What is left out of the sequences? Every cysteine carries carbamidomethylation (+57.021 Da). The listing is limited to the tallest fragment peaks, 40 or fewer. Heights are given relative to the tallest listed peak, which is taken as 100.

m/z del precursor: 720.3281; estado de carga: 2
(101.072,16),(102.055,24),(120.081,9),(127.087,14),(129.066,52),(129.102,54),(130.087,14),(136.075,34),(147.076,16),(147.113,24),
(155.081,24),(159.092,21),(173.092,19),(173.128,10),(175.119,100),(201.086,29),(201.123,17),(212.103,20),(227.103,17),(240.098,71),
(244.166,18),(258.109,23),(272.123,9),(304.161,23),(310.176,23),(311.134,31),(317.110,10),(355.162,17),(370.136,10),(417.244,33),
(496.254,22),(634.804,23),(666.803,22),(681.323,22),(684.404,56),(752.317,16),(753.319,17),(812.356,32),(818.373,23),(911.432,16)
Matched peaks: y1 (147.113), y2 (310.176), y3 (496.254), y6 (812.356), y7 (911.432), b2 (258.109), y1-H2O (129.102), y1-NH3 (130.087), b2-H2O (240.098), b3-H2O (311.134), a1 (102.055), internal-AEA (272.123), internal-SND (317.110), immonium Q (101.072), immonium Y (136.075), immonium W (159.092)
Candidate peptides:
- EQAEAVSNDWYK, secure, 99%
PTMs: none | Molecular formula: C63H90N16O23 | Monoisotopic mass: 1438.6365 Da | Explained intensity: 41% | Bonds covered: 6 of 11 | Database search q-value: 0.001 | Protein's organism: Phaeodactylum tricornutum | Neutral mass: 1438.642 Da | Order not shown by the fragments: E1-Q2, A3-A5, S7-D9

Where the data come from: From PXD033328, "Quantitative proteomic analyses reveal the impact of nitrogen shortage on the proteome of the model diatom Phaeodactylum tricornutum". The sample comes from Phaeodactylum tricornutum. Sample details: strain: Pt1 CCMP2561; material: cells; time: 7 days. The digest was prepared with trypsin. Fragmentation: HCD; instrument: Q Exactive HF.